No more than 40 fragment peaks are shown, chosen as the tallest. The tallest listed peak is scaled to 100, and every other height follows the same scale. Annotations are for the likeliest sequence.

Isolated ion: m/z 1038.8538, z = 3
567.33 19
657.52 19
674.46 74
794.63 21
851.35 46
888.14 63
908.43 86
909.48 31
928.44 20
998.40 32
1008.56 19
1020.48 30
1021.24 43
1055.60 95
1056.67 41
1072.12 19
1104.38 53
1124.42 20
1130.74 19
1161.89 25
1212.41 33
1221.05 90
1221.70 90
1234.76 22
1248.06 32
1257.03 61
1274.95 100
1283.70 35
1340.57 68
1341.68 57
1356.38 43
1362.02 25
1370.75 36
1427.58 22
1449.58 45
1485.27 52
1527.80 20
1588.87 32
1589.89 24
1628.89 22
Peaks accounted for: none made
Peptide call: none found

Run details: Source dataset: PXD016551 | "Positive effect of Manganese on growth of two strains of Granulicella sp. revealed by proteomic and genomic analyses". The sample derives from Granulicella sp. Experimental condition: strain: WH15; genome: CP042596; material: cells (cytosolic protein extract); time: day 4 of growth; medium: PSYL5 medium. The enzyme used for digestion was trypsin. Acquisition: CID on LTQ Orbitrap Velos. Fragment masses are of low resolution, good to about 0.5 m/z.